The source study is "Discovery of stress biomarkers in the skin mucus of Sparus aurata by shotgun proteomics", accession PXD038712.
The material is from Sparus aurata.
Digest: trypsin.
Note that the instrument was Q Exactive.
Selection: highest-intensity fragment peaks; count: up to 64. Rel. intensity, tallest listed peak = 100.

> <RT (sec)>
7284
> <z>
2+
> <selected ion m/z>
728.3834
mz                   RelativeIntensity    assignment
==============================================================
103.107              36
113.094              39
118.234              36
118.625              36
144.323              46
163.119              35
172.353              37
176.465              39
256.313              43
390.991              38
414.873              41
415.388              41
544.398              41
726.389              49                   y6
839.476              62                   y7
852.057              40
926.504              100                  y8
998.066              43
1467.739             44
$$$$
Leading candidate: SSQNLSIFLGSFR
Chance of being right: 0.90
Precursor error: +0.3 ppm
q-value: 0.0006
Taxon: Sparus aurata
Neutral mass: 1454.752 Da